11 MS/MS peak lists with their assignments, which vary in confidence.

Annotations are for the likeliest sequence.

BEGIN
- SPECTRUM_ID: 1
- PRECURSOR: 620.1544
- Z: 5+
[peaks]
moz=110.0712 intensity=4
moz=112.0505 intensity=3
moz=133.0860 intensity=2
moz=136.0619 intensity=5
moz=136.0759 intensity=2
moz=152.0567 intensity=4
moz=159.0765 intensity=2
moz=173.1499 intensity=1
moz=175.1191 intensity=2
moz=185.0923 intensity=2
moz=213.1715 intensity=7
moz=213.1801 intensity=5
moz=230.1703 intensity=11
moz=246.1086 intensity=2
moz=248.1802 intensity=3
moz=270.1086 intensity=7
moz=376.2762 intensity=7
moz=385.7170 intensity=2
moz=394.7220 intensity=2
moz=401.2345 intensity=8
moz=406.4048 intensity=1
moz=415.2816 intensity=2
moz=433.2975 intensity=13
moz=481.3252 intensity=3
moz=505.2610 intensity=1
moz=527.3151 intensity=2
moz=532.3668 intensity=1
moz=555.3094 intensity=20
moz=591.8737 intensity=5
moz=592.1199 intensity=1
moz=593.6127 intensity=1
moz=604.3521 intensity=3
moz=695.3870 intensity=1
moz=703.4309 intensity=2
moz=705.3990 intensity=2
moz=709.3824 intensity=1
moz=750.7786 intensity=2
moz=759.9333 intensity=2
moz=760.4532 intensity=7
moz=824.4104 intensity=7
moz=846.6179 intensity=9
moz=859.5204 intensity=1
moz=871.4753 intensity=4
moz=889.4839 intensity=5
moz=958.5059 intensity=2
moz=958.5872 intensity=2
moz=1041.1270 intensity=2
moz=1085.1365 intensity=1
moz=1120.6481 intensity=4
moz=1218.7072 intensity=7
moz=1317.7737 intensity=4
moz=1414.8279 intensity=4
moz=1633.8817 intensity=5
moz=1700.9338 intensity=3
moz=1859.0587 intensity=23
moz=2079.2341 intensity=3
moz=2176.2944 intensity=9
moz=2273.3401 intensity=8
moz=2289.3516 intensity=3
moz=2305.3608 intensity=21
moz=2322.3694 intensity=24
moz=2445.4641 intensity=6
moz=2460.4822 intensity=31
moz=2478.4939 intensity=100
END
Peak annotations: 376.28 y1 +K[+229.1629]; 433.30 y2 +G; 532.37 y3 +V; 703.43 y6 +GGG; 760.45 y7 +G; 859.52 y8 +V; 958.59 y9 +V; 2079.23 y17; 2176.29 y18 +P; 2273.34 y19 +P; 401.23 b3 +[+229.1629]-GGG; 555.31 b5 +PG; 709.38 b7 +PG; 824.41 b8 +D; 527.32 a5; 270.11 int PGD; 110.07 imm. H; 230.17 tag ion
Candidates:
1. [+229.1629]-GGGPGPGDPPPSETHK[+229.1629]LVVVGGGGVGK[+229.1629] (0.99)
Chemical formula: C129[13C]12H229N34[15N]3O40 | Intensity explained: 26% | Bonds covered: 13 of 26 | Source protein: Ras-related protein R-Ras (RRAS, P10301) | Residues: 16-42 | Precursor neutral mass: 3095.736 Da | Order not fixed by the main ion series: G1-G3, P4-G5, P6-G7, P11-V18

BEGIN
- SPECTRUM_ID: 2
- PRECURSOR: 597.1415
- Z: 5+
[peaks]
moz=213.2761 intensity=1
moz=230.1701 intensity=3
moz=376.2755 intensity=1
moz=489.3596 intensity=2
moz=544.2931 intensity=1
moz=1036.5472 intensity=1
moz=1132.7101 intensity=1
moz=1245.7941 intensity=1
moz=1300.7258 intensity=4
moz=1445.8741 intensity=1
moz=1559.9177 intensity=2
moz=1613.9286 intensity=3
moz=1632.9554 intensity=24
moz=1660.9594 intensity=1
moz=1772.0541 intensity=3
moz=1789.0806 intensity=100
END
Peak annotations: 230.17 tag ion
Candidates:
1. [+229.1629]-TK[+229.1629]VM[+15.9949]DVHDGK[+229.1629]VVSTHEQVLR (0.60)
Precursor neutral mass: 2980.671 Da

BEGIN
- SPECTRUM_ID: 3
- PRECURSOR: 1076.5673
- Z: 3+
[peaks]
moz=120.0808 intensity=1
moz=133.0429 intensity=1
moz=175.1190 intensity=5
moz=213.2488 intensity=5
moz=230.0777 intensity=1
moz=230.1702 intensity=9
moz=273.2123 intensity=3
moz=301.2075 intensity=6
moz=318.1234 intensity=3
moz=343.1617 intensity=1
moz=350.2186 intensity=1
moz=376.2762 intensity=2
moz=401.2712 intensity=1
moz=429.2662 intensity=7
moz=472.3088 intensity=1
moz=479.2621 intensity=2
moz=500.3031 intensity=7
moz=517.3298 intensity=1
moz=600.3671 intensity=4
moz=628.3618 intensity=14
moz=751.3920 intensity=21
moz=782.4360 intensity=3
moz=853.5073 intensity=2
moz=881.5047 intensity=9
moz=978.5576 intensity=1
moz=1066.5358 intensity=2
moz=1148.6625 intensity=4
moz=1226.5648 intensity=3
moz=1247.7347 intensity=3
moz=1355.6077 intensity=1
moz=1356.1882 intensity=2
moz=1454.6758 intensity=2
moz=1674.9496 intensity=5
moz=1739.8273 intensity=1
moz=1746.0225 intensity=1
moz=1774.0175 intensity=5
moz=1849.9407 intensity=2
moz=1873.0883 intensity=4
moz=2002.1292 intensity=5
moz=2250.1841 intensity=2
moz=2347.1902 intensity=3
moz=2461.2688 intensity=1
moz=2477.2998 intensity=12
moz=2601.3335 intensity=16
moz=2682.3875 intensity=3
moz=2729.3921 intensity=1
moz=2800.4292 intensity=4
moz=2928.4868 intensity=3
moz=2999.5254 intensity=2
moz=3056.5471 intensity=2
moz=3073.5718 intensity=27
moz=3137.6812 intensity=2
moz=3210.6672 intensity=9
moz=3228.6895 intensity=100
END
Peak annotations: 175.12 y1 +R; 751.39 y6; 1066.54 y9 +SLD; 1226.56 y10 +C[+57.0215]; 1355.61 y11 +E; 1454.68 y12 +V; 2347.19 y20; 301.21 b1 +[+229.1629]-A; 429.27 b2 +Q; 500.30 b3 +A; 628.36 b4 +Q; 782.44 b6 +PG; 881.50 b7 +V; 978.56 b8 +P; 1247.73 b10 +LR; 1674.95 b14; 1774.02 b15 +V; 1873.09 b16 +V; 2002.13 b17 +E; 2477.30 b21; 318.12 y2-NH3; 1356.19 y24-NH3(2+); 273.21 a1; 401.27 a2; 472.31 a3; 600.37 a4; 853.51 a7; 1746.02 a15; 120.08 imm. F; 133.04 imm. C(cam); 230.17 tag ion
Candidates:
1. [+229.1629]-AQAQPGVPLRELGQVVEC[+57.0215]SLDFGLVC[+57.0215]R (0.99)
Chemical formula: C137[13C]4H232N39[15N]O42S2 | Intensity explained: 43% | Bonds covered: 15 of 26 | Source protein: Mucin-5B (MUC5B, Q9HC84) | Precursor neutral mass: 3226.680 Da | Order not fixed by the main ion series: P5-G6, L9-R10, E11-Q14, S19-D21, F22-C26

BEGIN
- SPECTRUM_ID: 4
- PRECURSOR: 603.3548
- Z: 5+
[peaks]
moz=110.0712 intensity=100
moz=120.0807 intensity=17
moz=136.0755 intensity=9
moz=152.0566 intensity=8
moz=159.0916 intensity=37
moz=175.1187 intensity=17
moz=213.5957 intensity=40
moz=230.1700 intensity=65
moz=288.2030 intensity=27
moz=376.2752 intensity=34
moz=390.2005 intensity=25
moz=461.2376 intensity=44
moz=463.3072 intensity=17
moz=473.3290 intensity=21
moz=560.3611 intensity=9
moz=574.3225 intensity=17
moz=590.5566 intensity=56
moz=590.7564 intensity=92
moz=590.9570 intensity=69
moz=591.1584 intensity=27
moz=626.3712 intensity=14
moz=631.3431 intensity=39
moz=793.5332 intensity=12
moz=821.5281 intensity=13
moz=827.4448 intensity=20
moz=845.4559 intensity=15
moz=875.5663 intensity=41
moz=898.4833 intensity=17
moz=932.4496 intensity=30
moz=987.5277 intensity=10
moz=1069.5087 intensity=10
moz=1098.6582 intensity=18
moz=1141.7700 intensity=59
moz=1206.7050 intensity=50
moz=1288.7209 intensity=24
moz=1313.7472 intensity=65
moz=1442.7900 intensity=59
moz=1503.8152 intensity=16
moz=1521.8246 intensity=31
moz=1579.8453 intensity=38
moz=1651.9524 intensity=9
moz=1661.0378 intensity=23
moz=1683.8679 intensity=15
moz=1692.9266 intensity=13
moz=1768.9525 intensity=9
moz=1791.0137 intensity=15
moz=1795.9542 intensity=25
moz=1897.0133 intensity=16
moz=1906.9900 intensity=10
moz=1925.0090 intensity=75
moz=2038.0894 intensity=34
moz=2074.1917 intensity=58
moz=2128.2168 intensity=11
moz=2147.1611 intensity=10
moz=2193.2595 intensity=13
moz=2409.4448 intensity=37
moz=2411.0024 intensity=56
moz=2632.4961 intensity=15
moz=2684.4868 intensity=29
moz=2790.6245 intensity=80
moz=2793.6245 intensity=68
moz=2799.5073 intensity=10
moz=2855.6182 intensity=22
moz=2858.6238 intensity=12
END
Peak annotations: 175.12 y1 +R; 821.53 b3 +[+229.1629]-AK[+229.1629]Y; 1661.04 b9; 2074.19 b14; 875.57 y5-CH4SO; 1288.72 y10-CH4SO; 1692.93 y11-NH3; 2128.22 y16-CH4SO; 793.53 a3; 590.56 prec-CH4SO(5+); 120.08 imm. F; 136.08 imm. Y; 230.17 tag ion; 590.76 prec-CH4SO(5+) M+1; 590.96 prec-CH4SO(5+) M+2; 591.16 prec-CH4SO(5+) M+3
Candidates:
1. [+229.1629]-AK[+229.1629]YPSLGQK[+229.1629]PGGSDFLM[+15.9949]K[+229.1629]R (0.60)
Precursor neutral mass: 3011.738 Da

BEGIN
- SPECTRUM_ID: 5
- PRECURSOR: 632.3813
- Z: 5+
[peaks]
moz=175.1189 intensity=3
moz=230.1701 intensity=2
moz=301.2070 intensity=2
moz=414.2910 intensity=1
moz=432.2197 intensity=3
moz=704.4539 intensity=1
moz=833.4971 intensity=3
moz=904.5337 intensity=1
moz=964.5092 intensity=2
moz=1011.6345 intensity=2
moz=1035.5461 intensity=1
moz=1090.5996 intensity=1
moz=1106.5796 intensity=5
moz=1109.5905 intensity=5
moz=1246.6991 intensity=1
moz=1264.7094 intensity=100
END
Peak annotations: 1011.63 b7; 230.17 tag ion
Candidates:
1. [+229.1629]-K[+229.1629]GGAPAAPPPPPPPLAPPLIMENLK[+229.1629] (0.60)
2. [+229.1629]-ALIALK[+229.1629]K[+229.1629]YHSGPASSLIEVLFGR (0.05)
Precursor neutral mass: 3156.870 Da

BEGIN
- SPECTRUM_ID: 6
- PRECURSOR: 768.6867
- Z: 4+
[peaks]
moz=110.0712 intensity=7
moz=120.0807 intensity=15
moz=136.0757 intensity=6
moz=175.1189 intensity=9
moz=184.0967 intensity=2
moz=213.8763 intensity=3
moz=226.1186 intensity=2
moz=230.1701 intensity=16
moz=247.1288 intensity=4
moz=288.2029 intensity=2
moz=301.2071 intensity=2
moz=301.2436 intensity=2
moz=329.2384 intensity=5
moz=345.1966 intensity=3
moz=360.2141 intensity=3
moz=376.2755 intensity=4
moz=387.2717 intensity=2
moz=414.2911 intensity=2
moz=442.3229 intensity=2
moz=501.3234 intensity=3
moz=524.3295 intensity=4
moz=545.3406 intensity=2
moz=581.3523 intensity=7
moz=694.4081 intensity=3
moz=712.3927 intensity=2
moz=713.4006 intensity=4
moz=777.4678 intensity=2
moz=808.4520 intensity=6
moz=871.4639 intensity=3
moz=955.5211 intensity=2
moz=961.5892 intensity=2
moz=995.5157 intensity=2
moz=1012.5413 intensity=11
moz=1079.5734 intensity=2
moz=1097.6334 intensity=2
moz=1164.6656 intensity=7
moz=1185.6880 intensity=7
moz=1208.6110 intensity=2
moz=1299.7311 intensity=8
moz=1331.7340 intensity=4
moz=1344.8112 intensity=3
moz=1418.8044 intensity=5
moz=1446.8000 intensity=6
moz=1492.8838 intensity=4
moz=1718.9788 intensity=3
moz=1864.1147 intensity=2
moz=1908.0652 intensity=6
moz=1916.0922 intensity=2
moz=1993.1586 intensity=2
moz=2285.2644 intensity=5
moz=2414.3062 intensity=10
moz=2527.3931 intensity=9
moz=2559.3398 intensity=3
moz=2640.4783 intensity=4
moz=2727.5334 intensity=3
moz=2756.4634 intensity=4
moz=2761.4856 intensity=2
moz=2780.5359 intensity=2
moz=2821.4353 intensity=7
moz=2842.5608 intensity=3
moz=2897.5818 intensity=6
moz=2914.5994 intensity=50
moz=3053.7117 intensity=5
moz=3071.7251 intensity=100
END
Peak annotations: 175.12 y1 +R; 545.34 y5; 1079.57 y9; 1208.61 y10 +E; 1908.07 y14; 2727.53 y19; 345.20 b1 +[+229.1629]-D; 1164.67 b6; 1864.11 b10; 1993.16 b11 +E; 2285.26 b13 +YE; 2414.31 b14 +E; 2527.39 b15 +L; 2640.48 b16 +L; 2780.54 b18-H2O; 3071.73 prec; 120.08 imm. F; 136.08 imm. Y; 230.17 tag ion
Candidates:
1. [+229.1629]-DLSFK[+229.1629]DTQLK[+229.1629]EYEELLASVR (0.90)
Chemical formula: C130[13C]12H230N29[15N]3O42 | Intensity explained: 48% | Bonds covered: 9 of 19 | Source protein: Protein POF1B (POF1B, Q8WVV4) | Residues: 362-381 | Precursor neutral mass: 3070.718 Da | Order not fixed by the main ion series: L2-D6, T7-K10, Y12-E13, A17-V19

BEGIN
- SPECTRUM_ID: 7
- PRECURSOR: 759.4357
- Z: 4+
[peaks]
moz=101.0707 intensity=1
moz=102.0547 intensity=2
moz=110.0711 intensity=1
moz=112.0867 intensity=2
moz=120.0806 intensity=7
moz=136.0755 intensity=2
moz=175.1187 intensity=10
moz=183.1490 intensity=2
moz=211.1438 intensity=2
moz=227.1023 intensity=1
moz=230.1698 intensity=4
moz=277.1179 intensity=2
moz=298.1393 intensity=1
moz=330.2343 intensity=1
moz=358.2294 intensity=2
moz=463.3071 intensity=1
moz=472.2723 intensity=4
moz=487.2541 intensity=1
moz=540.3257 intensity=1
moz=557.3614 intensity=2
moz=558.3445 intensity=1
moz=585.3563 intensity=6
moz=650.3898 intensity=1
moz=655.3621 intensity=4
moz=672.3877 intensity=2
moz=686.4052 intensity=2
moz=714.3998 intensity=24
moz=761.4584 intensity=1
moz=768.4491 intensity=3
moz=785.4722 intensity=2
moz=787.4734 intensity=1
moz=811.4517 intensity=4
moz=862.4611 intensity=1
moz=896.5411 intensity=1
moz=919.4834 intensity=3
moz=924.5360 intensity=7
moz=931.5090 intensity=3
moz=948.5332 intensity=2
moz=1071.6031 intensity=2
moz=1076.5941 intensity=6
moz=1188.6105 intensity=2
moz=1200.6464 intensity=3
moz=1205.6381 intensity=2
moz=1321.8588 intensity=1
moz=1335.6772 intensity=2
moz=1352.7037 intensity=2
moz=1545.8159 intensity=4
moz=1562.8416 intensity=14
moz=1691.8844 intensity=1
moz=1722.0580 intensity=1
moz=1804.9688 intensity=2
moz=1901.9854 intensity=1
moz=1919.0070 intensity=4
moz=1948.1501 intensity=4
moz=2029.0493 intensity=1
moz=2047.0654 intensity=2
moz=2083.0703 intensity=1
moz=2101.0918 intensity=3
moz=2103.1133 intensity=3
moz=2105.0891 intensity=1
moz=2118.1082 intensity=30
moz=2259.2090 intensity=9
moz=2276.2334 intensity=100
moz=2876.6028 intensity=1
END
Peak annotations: 463.31 y2 +SK[+229.1629]; 1321.86 y7; 1722.06 y11; 1948.15 y13 +PE; 862.46 b6; 919.48 b7 +G; 101.07 imm. Q; 102.05 imm. E; 120.08 imm. F; 230.17 tag ion
Candidates:
1. [+229.1629]-FNISNGGPAPEAITDK[+229.1629]IFQISK[+229.1629] (0.90)
Chemical formula: C130[13C]12H227N30[15N]3O39 | Intensity explained: 8% | Bonds covered: 6 of 21 | Source protein: Phosphoglucomutase-1 (PGM1, P36871) | Residues: 131-152 | Precursor neutral mass: 3033.714 Da | Order not fixed by the main ion series: F1-G6, P8-A9, P10-E11, A12-D15, K16-I20, S21-K22

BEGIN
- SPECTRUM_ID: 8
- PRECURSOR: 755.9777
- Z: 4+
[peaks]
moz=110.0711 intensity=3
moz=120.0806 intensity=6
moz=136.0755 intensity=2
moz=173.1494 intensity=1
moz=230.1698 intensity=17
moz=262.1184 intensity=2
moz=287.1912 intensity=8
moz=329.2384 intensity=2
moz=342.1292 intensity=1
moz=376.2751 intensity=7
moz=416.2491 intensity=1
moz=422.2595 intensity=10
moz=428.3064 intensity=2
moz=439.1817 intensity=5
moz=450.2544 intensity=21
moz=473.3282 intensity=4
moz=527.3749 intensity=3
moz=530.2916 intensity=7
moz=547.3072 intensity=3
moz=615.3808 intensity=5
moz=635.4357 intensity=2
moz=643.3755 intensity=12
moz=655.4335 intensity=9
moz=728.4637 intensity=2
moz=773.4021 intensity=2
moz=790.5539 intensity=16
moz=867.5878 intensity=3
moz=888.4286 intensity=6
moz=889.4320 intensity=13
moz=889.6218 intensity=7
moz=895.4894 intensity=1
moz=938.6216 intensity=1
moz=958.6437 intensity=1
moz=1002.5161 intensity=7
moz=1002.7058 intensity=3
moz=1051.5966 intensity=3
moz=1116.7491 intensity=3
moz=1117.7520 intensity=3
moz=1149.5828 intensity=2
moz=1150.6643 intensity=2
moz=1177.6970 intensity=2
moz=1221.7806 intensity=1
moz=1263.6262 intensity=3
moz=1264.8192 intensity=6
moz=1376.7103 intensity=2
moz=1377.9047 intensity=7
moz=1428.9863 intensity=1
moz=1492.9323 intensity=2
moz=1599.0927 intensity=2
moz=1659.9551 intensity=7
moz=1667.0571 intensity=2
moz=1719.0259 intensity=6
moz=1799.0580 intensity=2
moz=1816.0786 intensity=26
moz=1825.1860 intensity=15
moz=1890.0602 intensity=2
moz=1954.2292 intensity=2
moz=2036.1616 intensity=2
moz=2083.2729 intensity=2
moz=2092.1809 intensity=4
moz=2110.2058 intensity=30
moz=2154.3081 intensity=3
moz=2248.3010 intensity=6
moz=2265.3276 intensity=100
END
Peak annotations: 376.28 y1 +K[+229.1629]; 473.33 y2 +P; 958.64 y5 +GAK[+229.1629]; 1428.99 y7 +LK[+229.1629]; 1599.09 y9 +AV; 1825.19 y11 +PE; 1954.23 y12 +E; 2083.27 y13 +E; 2154.31 y14 +A; 329.24 b1 +[+229.1629]-V; 428.31 b2 +V; 527.37 b3 +V; 655.43 b4 +Q; 867.59 b6 +VL; 938.62 b7 +A; 230.17 tag ion
Candidates:
1. [+229.1629]-VVVQVLAEEPEAVLK[+229.1629]GAK[+229.1629]PK[+229.1629] (0.90)
Chemical formula: C128[13C]16H246N28[15N]4O36 | Intensity explained: 16% | Bonds covered: 13 of 19 | Source protein: Fatty acid synthase (FASN, P49327) | Residues: 1852-1871 | Precursor neutral mass: 3019.882 Da | Order not fixed by the main ion series: V5-L6, P10-E11, A12-V13, L14-K15, G16-K18

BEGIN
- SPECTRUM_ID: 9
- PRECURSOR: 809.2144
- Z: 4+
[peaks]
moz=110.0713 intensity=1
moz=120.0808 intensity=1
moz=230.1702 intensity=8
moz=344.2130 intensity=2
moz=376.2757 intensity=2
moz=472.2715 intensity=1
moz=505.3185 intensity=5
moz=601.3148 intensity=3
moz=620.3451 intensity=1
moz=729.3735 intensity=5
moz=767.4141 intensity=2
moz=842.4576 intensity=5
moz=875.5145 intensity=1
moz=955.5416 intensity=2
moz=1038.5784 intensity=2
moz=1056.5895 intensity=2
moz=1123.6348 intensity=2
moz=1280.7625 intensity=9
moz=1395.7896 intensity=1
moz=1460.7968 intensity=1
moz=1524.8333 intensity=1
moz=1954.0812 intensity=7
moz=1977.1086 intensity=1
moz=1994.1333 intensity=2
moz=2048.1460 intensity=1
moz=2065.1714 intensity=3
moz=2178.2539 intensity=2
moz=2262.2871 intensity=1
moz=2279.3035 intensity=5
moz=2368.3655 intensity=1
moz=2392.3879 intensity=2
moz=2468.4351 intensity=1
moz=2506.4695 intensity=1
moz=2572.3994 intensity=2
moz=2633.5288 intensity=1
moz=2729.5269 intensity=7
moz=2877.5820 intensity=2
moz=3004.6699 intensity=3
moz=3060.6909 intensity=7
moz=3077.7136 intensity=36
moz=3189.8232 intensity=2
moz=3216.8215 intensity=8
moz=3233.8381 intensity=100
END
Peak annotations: 376.28 y1 +K[+229.1629]; 505.32 y2 +E; 620.35 y3 +D; 767.41 y4 +F; 1280.76 y7 +GK[+229.1629]V; 1395.79 y8 +D; 1524.83 y9 +E; 1994.13 y13; 2065.17 y14 +A; 2178.25 y15 +L; 2279.30 y16 +T; 2392.39 y17 +L; 2633.53 y19 +QL; 344.21 b1 +[+229.1629]-N; 472.27 b2 +Q; 601.31 b3 +E; 729.37 b4 +Q; 842.46 b5 +L; 955.54 b6 +L; 1056.59 b7 +T; 1954.08 b15; 2368.37 b17 +GK[+229.1629]; 2729.53 b20 +VFD; 1977.11 y13-NH3; 2048.15 y14-NH3; 2262.29 y16-NH3; 1038.58 b7-H2O; 3233.84 prec; 120.08 imm. F; 230.17 tag ion
Candidates:
1. [+229.1629]-NQEQLLTLASILREDGK[+229.1629]VFDEK[+229.1629] (0.99)
Chemical formula: C135[13C]12H244N33[15N]3O44 | Intensity explained: 74% | Bonds covered: 17 of 21 | Source protein: Heme-binding protein 2 (HEBP2, Q9Y5Z4) | Residues: 151-172 | Precursor neutral mass: 3232.828 Da | Order not fixed by the main ion series: S10-R13, G16-K17

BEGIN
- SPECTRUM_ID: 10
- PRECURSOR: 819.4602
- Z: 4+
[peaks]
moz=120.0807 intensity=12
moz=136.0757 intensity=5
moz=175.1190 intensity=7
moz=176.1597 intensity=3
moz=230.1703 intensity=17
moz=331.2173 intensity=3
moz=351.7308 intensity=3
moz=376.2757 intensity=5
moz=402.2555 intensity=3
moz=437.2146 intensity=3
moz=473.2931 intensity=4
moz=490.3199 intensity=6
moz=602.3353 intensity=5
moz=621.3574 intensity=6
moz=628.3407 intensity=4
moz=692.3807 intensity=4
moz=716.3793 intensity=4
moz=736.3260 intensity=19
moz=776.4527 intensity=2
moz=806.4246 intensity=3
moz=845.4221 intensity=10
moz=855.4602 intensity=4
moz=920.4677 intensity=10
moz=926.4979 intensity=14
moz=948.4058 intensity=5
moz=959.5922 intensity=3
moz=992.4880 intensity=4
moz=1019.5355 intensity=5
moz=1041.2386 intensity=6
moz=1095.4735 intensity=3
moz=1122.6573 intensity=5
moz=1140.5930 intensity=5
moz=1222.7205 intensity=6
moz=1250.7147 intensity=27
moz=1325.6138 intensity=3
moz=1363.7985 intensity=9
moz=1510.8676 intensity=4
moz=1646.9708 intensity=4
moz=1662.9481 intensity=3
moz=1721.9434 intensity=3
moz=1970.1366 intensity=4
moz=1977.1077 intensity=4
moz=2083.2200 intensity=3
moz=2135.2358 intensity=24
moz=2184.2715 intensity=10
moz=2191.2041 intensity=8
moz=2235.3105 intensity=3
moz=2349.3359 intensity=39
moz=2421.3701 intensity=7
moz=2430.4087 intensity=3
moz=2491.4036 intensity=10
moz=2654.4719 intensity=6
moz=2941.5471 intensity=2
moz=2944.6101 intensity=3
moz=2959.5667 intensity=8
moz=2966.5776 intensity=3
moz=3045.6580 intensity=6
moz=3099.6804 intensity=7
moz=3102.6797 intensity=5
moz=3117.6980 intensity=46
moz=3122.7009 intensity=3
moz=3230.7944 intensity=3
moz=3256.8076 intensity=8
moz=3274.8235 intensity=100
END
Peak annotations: 376.28 y1 +K[+229.1629]; 490.32 y2 +N; 621.36 y3 +M; 855.46 y5 +AY; 926.50 y6 +A; 1140.59 y8 +VD; 1970.14 y11 +K[+229.1629]K[+229.1629]D; 2083.22 y12 +L; 2184.27 y13 +T; 2430.41 y15 +FV; 2944.61 y20; 331.22 b1 +[+229.1629]-T; 402.26 b2 +A; 473.29 b3 +A; 602.34 b4 +E; 716.38 b5 +N; 845.42 b6 +E; 992.49 b7 +F; 1662.95 b11; 2135.24 b13 +K[+229.1629]D; 2349.34 b15 +VD; 2491.40 b17 +AA; 2654.47 b18 +Y; 3274.82 prec; 120.08 imm. F; 136.08 imm. Y; 230.17 tag ion
Candidates:
1. [+229.1629]-TAAENEFVTLK[+229.1629]K[+229.1629]DVDAAYMNK[+229.1629] (0.99)
Chemical formula: C135[13C]16H244N30[15N]4O43S | Intensity explained: 55% | Bonds covered: 18 of 20 | Precursor neutral mass: 3273.812 Da | Order not fixed by the main ion series: K12-D13, V14-D15

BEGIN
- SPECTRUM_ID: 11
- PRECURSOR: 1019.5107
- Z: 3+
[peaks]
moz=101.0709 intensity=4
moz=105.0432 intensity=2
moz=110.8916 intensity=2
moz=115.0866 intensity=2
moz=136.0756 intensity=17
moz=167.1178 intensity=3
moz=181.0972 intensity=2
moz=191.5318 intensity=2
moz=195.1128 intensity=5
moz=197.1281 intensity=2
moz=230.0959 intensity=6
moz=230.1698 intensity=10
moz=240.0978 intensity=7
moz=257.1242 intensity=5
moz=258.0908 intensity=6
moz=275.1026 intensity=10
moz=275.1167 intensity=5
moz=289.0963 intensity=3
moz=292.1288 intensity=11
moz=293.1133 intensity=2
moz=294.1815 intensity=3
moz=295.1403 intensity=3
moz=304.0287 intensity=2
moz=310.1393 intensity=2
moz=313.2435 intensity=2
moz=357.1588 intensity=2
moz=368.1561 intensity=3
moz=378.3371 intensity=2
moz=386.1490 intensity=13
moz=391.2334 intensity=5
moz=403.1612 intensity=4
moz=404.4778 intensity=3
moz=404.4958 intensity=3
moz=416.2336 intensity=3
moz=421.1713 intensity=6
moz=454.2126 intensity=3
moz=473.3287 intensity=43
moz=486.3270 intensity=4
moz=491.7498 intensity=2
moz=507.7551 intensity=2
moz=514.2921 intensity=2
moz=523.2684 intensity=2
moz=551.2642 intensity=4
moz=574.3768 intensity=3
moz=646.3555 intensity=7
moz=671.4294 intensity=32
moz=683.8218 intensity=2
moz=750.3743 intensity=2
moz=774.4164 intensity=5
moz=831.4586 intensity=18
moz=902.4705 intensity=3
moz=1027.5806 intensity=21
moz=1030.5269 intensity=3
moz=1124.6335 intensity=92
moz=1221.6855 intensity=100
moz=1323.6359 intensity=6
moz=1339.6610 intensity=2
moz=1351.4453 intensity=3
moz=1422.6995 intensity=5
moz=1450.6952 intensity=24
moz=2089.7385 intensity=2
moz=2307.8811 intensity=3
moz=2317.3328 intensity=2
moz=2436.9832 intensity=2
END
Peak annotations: 473.33 y2 +PK[+229.1629]; 574.38 y3 +T; 671.43 y4 +P; 831.46 y5 +C[+57.0215]; 416.23 y5(2+); 1027.58 y7 +PV; 514.29 y7(2+); 1124.63 y8 +P; 1221.69 y9 +P; 293.11 b2 +[+42.0106]-SY; 421.17 b3 +Q; 1450.70 b9; 275.10 b2-H2O; 403.16 b3-H2O; 1422.70 a9; 167.12 int PP-CO; 195.11 int PP; 197.13 int PV; 230.10 int PC[+57.0215]-CO; 257.12 int QQ; 258.09 int PC[+57.0215]; 289.10 int QC[+57.0215]; 292.13 int YQ; 294.18 int PPV; 357.16 int PVC[+57.0215]; 386.15 int QPC[+57.0215]; 391.23 int PPPV; 454.21 int PPVC[+57.0215]; 486.33 int K[+229.1629]Q; 551.26 int PPPVC[+57.0215]; 646.36 int QC[+57.0215]K[+229.1629]; 774.42 int QQC[+57.0215]K[+229.1629]; 101.07 imm. Q; 136.08 imm. Y; 230.17 tag ion
Candidates:
1. [+42.0106]-SYQQQQC[+57.0215]K[+229.1629]QPC[+57.0215]QPPPVC[+57.0215]PTPK[+229.1629] (0.99)
Chemical formula: C126[13C]8H212N34[15N]2O39S3 | Intensity explained: 86% | Bonds covered: 10 of 20 | Precursor neutral mass: 3055.510 Da | Order not fixed by the main ion series: S1-Y2, Q4-Q9, P10-Q12, P15-V16, P20-K21

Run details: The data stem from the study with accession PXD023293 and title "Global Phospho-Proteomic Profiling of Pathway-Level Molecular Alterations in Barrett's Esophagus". The sample was obtained from Homo sapiens. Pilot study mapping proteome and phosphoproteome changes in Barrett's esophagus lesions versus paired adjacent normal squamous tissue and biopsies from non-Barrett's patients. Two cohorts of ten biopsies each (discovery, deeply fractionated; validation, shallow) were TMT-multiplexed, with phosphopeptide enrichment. Proteins were subjected to digestion with trypsin. Which instrument? Q Exactive HF-X. Charge deconvolution was applied to those fragments whose charge was readable.